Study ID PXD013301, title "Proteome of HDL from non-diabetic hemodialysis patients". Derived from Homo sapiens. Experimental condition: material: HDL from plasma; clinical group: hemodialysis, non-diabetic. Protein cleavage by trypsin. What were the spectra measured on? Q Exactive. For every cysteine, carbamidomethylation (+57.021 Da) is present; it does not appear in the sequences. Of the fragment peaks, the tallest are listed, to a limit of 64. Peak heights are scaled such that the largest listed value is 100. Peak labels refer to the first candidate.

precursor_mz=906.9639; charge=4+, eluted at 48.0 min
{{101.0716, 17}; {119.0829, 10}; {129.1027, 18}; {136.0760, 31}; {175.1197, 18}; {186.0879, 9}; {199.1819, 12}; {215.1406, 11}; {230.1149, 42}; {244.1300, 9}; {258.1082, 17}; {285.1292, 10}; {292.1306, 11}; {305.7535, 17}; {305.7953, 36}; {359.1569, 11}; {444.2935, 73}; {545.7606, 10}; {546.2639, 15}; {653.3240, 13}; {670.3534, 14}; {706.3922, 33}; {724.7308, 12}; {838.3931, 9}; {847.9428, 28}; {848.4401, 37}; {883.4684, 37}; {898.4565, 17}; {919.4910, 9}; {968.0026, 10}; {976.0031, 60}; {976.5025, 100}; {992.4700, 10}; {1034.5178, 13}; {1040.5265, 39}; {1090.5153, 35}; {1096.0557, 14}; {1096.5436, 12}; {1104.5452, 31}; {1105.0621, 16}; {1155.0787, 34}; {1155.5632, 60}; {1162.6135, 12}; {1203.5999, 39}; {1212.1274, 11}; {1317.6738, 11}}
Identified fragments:
101.07 → imm. Q
136.08 → imm. Y
175.12 → y1
186.09 → internal GQ
215.14 → internal LT
230.11 → internal TQ
244.13 → b2
258.11 → internal QE
292.13 → internal YQ
359.16 → internal TQE
444.29 → y4
545.76 → b9++
653.32 → b6-NH3
670.35 → b6
706.39 → y6
847.94 → y15++
848.44 → y15++ M+1
883.47 → y16++
919.49 → y8
976.00 → y18++
976.50 → y18++ M+1
1034.52 → y9
1040.53 → y19++
1090.52 → b9
1096.06 → y20-NH3++
1104.55 → y20++
1155.08 → y21++
1162.61 → y10
1203.60 → b10
Best candidate: DKAQNLYQELLTQEGQASFQGLKDNVFDGLVR (confident, 99%)
Modifications: none | Elemental formula: C159H250N44O53 | Theoretical neutral mass: 3623.8220 Da | Explained intensity: 74% | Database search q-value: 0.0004 | Observed mass: 3623.826 Da | Residues whose order the peaks leave open: D1-K2, A3-L6, Y7-E9, G15-Q16, S18-L22, N25-V26, F27-D28, G29-V31